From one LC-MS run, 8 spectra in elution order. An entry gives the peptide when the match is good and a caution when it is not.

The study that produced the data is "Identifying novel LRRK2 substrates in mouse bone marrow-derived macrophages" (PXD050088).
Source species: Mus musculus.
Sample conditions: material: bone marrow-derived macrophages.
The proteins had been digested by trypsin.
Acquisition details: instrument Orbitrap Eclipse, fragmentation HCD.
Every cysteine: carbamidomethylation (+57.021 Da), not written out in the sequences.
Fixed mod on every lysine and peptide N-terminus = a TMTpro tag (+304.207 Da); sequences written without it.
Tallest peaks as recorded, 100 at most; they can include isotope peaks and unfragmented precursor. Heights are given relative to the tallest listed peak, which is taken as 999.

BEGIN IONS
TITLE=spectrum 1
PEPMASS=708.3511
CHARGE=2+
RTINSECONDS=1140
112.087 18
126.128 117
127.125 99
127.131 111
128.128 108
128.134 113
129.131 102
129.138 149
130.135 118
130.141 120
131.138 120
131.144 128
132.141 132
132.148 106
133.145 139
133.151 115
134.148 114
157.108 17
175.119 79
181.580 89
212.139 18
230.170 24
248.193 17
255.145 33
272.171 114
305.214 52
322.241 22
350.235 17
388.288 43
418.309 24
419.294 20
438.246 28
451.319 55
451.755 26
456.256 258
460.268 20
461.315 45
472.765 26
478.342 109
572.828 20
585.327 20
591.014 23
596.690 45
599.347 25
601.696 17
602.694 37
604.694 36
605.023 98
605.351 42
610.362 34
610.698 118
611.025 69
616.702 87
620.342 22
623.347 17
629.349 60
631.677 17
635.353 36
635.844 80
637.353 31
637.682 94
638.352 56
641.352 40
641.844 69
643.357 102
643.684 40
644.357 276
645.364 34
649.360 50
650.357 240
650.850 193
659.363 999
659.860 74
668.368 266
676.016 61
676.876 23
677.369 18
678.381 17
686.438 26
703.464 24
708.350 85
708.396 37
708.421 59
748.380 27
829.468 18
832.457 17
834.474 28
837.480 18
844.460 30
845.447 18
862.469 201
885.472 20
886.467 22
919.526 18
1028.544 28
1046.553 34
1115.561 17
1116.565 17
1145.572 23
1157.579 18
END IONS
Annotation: {"175.12": "y1 +R", "272.17": "y2 +P", "456.26": "y4 +PS", "157.11": "y1-H2O", "255.15": "y2-NH3", "438.25": "y4-H2O", "862.47": "b6-H3PO4", "1046.55": "b8-H3PO4", "659.36": "prec-H3PO4^2", "708.35": "prec^2", "112.09": "imm. R-NH3", "305.21": "whole tag", "126.13": "reporter ion", "127.13": "reporter ion", "127.13": "reporter ion", "128.13": "reporter ion", "128.13": "reporter ion", "129.13": "reporter ion", "129.14": "reporter ion", "130.14": "reporter ion", "130.14": "reporter ion", "131.14": "reporter ion", "131.14": "reporter ion", "132.14": "reporter ion", "132.15": "reporter ion", "133.15": "reporter ion", "133.15": "reporter ion", "134.15": "reporter ion", "659.86": "prec-H3PO4^2+i"}
Proposed peptides:
1) SRSASS(ph)PSPR	98%
Elemental formula: C48[13C]7H96N17[15N]2O22P
Calculated mass: 1414.6890 Da
Mass error: -1.0 ppm
Protein: E3 ubiquitin-protein ligase TRIP12 (Trip12, G5E870)

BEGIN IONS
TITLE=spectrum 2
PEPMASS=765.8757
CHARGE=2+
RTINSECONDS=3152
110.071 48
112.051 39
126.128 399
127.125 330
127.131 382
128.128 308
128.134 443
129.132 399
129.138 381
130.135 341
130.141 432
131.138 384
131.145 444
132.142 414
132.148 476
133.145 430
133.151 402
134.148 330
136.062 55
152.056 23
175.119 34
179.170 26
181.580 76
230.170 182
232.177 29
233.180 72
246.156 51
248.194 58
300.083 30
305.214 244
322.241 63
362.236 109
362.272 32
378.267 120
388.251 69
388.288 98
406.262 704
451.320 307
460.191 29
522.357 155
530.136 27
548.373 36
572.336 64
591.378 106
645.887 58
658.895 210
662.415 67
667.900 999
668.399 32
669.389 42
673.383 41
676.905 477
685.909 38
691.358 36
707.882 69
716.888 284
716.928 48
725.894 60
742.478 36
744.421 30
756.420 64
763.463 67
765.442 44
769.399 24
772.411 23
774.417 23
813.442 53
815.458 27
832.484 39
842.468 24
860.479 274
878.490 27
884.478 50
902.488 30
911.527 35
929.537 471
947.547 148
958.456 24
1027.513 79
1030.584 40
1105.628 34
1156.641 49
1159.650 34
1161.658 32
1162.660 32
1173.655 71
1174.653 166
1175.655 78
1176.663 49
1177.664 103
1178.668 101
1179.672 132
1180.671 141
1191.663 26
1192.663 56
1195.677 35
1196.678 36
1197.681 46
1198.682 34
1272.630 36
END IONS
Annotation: {"451.32": "y1 +K", "522.36": "y2 +A", "406.26": "b1 +T", "591.38": "y3-H3PO4", "662.42": "y4-H3PO4", "763.46": "y5-H3PO4", "1027.51": "y7-H3PO4", "572.34": "b3-H3PO4", "673.38": "b4-H3PO4", "744.42": "b5-H3PO4", "378.27": "a1", "716.89": "prec-H3PO4^2", "305.21": "whole tag", "126.13": "reporter ion", "127.13": "reporter ion", "127.13": "reporter ion", "128.13": "reporter ion", "128.13": "reporter ion", "129.13": "reporter ion", "129.14": "reporter ion", "130.14": "reporter ion", "130.14": "reporter ion", "131.14": "reporter ion", "131.15": "reporter ion", "132.14": "reporter ion", "132.15": "reporter ion", "133.15": "reporter ion", "133.15": "reporter ion", "134.15": "reporter ion"}
Proposed peptides:
1) TPS(ph)TAS(ph)AK	75%
2) T(ph)PSTAS(ph)AK	20%
Protein: Pecanex-like protein 3 (Pcnx3, Q8VI59)

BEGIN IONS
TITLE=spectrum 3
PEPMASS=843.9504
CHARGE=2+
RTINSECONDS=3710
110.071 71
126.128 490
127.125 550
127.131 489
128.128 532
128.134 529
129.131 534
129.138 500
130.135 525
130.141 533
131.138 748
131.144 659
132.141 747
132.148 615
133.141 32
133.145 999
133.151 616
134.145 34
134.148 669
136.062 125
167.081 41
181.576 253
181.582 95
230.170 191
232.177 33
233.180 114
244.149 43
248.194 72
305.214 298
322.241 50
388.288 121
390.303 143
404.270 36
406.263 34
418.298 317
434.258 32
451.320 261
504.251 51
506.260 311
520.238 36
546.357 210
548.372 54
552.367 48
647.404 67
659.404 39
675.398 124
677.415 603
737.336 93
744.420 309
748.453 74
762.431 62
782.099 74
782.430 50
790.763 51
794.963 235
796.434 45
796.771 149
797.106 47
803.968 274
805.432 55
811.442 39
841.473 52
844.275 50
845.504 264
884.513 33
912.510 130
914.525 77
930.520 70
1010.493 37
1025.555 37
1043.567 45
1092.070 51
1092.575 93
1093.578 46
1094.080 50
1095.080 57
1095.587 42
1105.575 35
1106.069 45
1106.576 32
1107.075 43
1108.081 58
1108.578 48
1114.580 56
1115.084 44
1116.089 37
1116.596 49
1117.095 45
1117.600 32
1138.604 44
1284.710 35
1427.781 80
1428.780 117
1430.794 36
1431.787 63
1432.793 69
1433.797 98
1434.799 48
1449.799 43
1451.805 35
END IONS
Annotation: {"451.32": "y1 +K", "677.42": "y3 +PE", "748.45": "y4 +A", "418.30": "b1 +L", "546.36": "b2 +Q", "675.40": "b3 +E", "1010.49": "b6 +S(ph)PA", "659.40": "y3-H2O", "914.53": "y6-H3PO4", "1043.57": "y7-H3PO4", "744.42": "b4-H3PO4", "841.47": "b5-H3PO4", "912.51": "b6-H3PO4", "1138.60": "b8-H3PO4", "390.30": "a1", "647.40": "a3", "794.96": "prec-H3PO4^2", "305.21": "whole tag", "126.13": "reporter ion", "127.13": "reporter ion", "127.13": "reporter ion", "128.13": "reporter ion", "128.13": "reporter ion", "129.13": "reporter ion", "129.14": "reporter ion", "130.14": "reporter ion", "130.14": "reporter ion", "131.14": "reporter ion", "131.14": "reporter ion", "132.14": "reporter ion", "132.15": "reporter ion", "133.14": "reporter ion", "133.15": "reporter ion", "133.15": "reporter ion", "134.15": "reporter ion", "134.15": "reporter ion"}
Proposed peptides:
1) LQES(ph)PAPEK	99%
Elemental formula: C59[13C]14H122N13[15N]4O25P
Calculated mass: 1685.8886 Da
Mass error: -1.4 ppm
Protein: Nuclear mitotic apparatus protein 1 (Numa1, E9Q7G0)

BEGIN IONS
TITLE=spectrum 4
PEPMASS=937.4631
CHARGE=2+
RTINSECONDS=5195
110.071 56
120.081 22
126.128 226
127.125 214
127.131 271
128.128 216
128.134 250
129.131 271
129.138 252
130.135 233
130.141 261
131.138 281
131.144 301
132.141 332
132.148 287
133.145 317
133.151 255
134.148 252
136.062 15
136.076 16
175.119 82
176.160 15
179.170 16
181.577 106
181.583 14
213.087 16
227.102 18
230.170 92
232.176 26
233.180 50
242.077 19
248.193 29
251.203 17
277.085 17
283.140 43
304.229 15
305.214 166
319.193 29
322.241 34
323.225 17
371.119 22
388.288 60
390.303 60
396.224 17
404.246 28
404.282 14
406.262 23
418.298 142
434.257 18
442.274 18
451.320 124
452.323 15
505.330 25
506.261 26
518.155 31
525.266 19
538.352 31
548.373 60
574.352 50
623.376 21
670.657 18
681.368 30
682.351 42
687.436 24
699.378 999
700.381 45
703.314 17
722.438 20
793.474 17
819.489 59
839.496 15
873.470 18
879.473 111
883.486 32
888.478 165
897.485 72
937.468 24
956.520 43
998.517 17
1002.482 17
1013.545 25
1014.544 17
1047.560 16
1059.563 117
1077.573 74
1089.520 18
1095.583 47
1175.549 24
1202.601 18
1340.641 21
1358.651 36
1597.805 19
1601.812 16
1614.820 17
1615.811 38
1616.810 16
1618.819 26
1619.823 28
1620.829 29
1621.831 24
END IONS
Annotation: {"175.12": "y1 +R", "699.38": "y6", "1002.48": "y9 +STD", "1089.52": "y10 +S", "1202.60": "y11 +I", "418.30": "b1 +I", "505.33": "b2 +S", "1175.55": "b8", "681.37": "y6-H2O", "682.35": "y6-NH3", "1358.65": "y13-H3PO4", "574.35": "b3-H3PO4", "687.44": "b4-H3PO4", "1077.57": "b8-H3PO4", "390.30": "a1", "888.48": "prec-H3PO4^2", "937.47": "prec^2", "213.09": "DP internal", "283.14": "PGQ internal", "396.22": "PGQL internal", "525.27": "PGQLE internal", "305.21": "whole tag", "126.13": "reporter ion", "127.13": "reporter ion", "127.13": "reporter ion", "128.13": "reporter ion", "128.13": "reporter ion", "129.13": "reporter ion", "129.14": "reporter ion", "130.14": "reporter ion", "130.14": "reporter ion", "131.14": "reporter ion", "131.14": "reporter ion", "132.14": "reporter ion", "132.15": "reporter ion", "133.15": "reporter ion", "133.15": "reporter ion", "134.15": "reporter ion", "700.38": "y6+i"}
Proposed peptides:
1) ISS(ph)ISSTDPGQLER	98%
Elemental formula: C69[13C]7H130N19[15N]2O31P
Calculated mass: 1872.9155 Da
Mass error: -2.0 ppm
Protein: RIKEN cDNA A930007A09 gene (A930007A09Rik, A0A668KM50)

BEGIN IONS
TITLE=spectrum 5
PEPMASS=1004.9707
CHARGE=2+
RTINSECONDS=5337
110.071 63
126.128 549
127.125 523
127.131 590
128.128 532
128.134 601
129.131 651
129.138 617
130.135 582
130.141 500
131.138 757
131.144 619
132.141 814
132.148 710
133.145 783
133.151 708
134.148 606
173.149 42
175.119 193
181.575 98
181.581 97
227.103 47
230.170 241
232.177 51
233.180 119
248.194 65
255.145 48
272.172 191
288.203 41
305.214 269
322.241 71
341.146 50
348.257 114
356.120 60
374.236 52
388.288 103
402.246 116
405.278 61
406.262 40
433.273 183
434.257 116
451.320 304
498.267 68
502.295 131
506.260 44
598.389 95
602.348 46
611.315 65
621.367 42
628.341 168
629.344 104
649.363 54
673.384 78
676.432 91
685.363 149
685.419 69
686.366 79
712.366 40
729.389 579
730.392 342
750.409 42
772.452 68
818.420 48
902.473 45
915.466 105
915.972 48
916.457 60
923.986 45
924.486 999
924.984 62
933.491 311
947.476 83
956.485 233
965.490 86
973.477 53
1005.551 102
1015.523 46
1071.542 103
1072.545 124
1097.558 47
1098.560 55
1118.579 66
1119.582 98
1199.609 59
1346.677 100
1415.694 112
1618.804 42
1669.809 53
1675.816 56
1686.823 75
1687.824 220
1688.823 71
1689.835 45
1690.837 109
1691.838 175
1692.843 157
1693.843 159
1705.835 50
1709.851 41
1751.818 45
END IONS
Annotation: {"175.12": "y1 +R", "288.20": "y2 +L", "402.25": "y3 +N", "628.34": "y5 +PE", "729.39": "y6 +T", "433.27": "b1 +Q", "611.32": "y5-NH3", "712.37": "y6-NH3", "1097.56": "y10-CH4SO", "502.30": "b2-H3PO4", "649.36": "b3-H3PO4", "750.41": "b4-H3PO4", "405.28": "a1", "341.15": "PEN internal", "305.21": "whole tag", "126.13": "reporter ion", "127.13": "reporter ion", "127.13": "reporter ion", "128.13": "reporter ion", "128.13": "reporter ion", "129.13": "reporter ion", "129.14": "reporter ion", "130.14": "reporter ion", "130.14": "reporter ion", "131.14": "reporter ion", "131.14": "reporter ion", "132.14": "reporter ion", "132.15": "reporter ion", "133.15": "reporter ion", "133.15": "reporter ion", "134.15": "reporter ion", "629.34": "y5+i", "730.39": "y6+i", "1098.56": "y10-CH4SO+i"}
Proposed peptides:
1) QS(ph)FTM(ox)VADTPENLR	95%
2) QSFT(ph)M(ox)VADTPENLR	5%
Elemental formula: C76[13C]7H135N20[15N]2O31PS
Calculated mass: 2007.9297 Da
Mass error: -1.4 ppm
Protein: LIM and SH3 domain protein 1 (Lasp1, Q61792)

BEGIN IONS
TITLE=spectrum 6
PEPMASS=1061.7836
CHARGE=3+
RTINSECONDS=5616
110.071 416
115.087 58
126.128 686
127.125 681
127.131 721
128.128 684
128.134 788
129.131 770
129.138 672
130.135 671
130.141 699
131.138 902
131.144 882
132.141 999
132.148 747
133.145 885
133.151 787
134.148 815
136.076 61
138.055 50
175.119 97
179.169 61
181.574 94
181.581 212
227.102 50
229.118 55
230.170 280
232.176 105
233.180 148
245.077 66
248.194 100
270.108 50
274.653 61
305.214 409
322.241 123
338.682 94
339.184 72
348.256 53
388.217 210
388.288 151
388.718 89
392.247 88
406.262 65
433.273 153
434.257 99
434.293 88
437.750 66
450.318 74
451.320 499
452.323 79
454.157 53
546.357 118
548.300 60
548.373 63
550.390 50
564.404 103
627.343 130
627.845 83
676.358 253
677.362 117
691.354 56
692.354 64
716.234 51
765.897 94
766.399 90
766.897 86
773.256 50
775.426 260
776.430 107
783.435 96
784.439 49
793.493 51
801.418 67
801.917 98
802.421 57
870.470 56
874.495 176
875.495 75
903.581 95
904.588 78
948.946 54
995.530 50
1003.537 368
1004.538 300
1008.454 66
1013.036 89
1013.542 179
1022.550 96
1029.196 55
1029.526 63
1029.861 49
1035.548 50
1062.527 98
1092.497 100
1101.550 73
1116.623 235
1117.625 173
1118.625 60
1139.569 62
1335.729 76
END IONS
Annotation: {"434.26": "b1 +E", "548.30": "b2 +N", "676.36": "b3 +Q", "775.43": "b4 +V", "874.50": "b5 +V", "1003.54": "b6 +E", "1116.62": "b7 +L", "627.34": "b8^2 +H", "765.90": "b10^2 +YN", "801.42": "b11^2 +A", "245.08": "y2-H2O", "716.23": "y7-H2O", "773.26": "y8-H2O", "406.26": "a1", "270.11": "PGD internal", "110.07": "imm. H", "136.08": "imm. Y", "305.21": "whole tag", "126.13": "reporter ion", "127.13": "reporter ion", "127.13": "reporter ion", "128.13": "reporter ion", "128.13": "reporter ion", "129.13": "reporter ion", "129.14": "reporter ion", "130.14": "reporter ion", "130.14": "reporter ion", "131.14": "reporter ion", "131.14": "reporter ion", "132.14": "reporter ion", "132.15": "reporter ion", "133.15": "reporter ion", "133.15": "reporter ion", "134.15": "reporter ion", "627.85": "b8^2+i", "677.36": "b3+i", "766.40": "b10^2+i", "766.90": "b10^2+2i", "776.43": "b4+i", "801.92": "b11^2+i", "802.42": "b11^2+2i", "875.50": "b5+i", "1004.54": "b6+i", "1117.63": "b7+i", "1118.63": "b7+2i"}
Proposed peptides:
1) ENQVVELHYNAICQY(ph)M(ox)GPGDSDED	60%
2) ENQVVELHYNAICQYM(ox)GPGDS(ph)DED	30%
Protein: G-patch domain and KOW motifs-containing protein (Gpkow, Q56A08)

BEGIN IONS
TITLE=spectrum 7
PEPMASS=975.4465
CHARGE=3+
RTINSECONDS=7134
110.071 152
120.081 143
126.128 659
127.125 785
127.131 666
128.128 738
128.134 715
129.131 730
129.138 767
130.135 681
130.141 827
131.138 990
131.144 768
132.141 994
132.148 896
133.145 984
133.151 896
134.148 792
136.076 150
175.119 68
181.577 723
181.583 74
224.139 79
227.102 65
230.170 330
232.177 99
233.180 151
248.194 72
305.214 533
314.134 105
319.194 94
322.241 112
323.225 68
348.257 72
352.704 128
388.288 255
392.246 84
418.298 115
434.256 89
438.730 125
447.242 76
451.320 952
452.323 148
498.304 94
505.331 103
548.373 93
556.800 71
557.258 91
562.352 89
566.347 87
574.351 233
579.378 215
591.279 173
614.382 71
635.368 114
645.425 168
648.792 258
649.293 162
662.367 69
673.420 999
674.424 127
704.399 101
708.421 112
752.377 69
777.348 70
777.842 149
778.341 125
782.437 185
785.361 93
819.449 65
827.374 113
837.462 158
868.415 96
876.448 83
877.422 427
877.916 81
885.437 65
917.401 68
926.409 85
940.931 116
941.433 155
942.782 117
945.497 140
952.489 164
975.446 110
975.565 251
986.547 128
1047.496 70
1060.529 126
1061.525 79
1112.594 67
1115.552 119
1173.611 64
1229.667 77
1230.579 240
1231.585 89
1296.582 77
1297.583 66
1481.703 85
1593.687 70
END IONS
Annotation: {"451.32": "y1 +K", "579.38": "y2 +Q", "708.42": "y3 +E", "837.46": "y4 +E", "952.49": "y5 +D", "1115.55": "y6 +Y", "1230.58": "y7 +D", "392.25": "b1 +S", "505.33": "b2 +L", "562.35": "y2-NH3", "819.45": "y4-H2O", "574.35": "b3-H3PO4", "673.42": "b4-H3PO4", "986.55": "b7-H3PO4", "1229.67": "b10-H3PO4", "942.78": "prec-H3PO4^3", "975.45": "prec^3", "314.13": "PTD internal", "557.26": "PTDSGV internal", "136.08": "imm. Y", "305.21": "whole tag", "126.13": "reporter ion", "127.13": "reporter ion", "127.13": "reporter ion", "128.13": "reporter ion", "128.13": "reporter ion", "129.13": "reporter ion", "129.14": "reporter ion", "130.14": "reporter ion", "130.14": "reporter ion", "131.14": "reporter ion", "131.14": "reporter ion", "132.14": "reporter ion", "132.15": "reporter ion", "133.15": "reporter ion", "133.15": "reporter ion", "134.15": "reporter ion", "452.32": "y1+i", "674.42": "b4-H3PO4+i", "1231.59": "y7+i"}
Proposed peptides:
1) SLS(ph)VPTDSGVTS(ph)VDYDEEQK	45%
2) SLS(ph)VPTDSGVT(ph)SVDYDEEQK	35%
3) SLS(ph)VPTDS(ph)GVTSVDYDEEQK	15%
Protein: NHS-like protein 2 (Nhsl2, B1AXH1)

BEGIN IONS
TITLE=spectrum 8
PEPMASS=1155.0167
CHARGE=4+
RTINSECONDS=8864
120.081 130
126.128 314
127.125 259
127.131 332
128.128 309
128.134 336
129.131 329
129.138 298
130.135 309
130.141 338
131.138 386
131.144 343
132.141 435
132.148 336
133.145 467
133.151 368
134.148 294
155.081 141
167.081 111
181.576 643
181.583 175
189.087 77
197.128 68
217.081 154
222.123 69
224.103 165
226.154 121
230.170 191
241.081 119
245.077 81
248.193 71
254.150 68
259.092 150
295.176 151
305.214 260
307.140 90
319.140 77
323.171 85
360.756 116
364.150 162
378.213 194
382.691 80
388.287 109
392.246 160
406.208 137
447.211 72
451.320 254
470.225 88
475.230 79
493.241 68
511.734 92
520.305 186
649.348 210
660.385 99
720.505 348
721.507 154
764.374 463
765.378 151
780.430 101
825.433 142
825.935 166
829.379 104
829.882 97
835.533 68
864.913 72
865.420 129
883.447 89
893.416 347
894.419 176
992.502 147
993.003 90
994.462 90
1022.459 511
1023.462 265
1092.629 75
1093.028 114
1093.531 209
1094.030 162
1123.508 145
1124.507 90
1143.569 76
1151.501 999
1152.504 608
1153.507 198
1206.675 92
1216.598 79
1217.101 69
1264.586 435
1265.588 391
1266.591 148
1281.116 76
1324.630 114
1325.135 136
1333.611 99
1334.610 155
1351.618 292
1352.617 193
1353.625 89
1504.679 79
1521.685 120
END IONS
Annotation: {"451.32": "y1 +K", "720.51": "y3 +LR", "360.76": "y3^2", "835.53": "y4 +D", "1092.63": "y6 +QE", "1206.68": "y7 +N", "660.39": "y8^2 +L", "392.25": "b1 +S", "520.31": "b2 +Q", "649.35": "b3 +E", "764.37": "b4 +D", "893.42": "b5 +E", "1022.46": "b6 +E", "1151.50": "b7 +E", "1264.59": "b8 +I", "1351.62": "b9 +S", "825.43": "y11-H3PO4^2", "865.42": "y11-H2O^2", "1093.03": "y16-H3PO4^2", "1333.61": "b9-H2O", "1521.69": "b11-H3PO4", "994.46": "a6", "1123.51": "a7", "155.08": "PG internal", "189.09": "ST internal", "217.08": "SE internal", "241.08": "EE-H2O internal", "245.08": "ED internal", "254.15": "PGV internal", "259.09": "EE internal", "364.15": "SEF internal", "470.23": "PGVSE internal", "120.08": "imm. F", "305.21": "whole tag", "126.13": "reporter ion", "127.13": "reporter ion", "127.13": "reporter ion", "128.13": "reporter ion", "128.13": "reporter ion", "129.13": "reporter ion", "129.14": "reporter ion", "130.14": "reporter ion", "130.14": "reporter ion", "131.14": "reporter ion", "131.14": "reporter ion", "132.14": "reporter ion", "132.15": "reporter ion", "133.15": "reporter ion", "133.15": "reporter ion", "134.15": "reporter ion", "721.51": "y3+i", "765.38": "b4+i", "825.94": "y11-H3PO4^2+i", "894.42": "b5+i", "1023.46": "b6+i", "1093.53": "y16-H3PO4^2+i", "1094.03": "y16-H3PO4^2+2i", "1124.51": "a7+i", "1152.50": "b7+i", "1153.51": "b7+2i", "1265.59": "b8+i", "1266.59": "b8+2i", "1334.61": "b9-H2O+i", "1352.62": "b9+i", "1353.63": "b9+2i"}
Proposed peptides:
1) SQEDEEEISTS(ph)PGVSEFVSDAFDTCS(ph)LNQEDLRK	70%
2) SQEDEEEISTSPGVS(ph)EFVSDAFDTCS(ph)LNQEDLRK	10%
3) SQEDEEEISTS(ph)PGVSEFVSDAFDT(ph)CSLNQEDLRK	5%
Protein: Synapse-associated protein 1 (Syap1, Q9D5V6)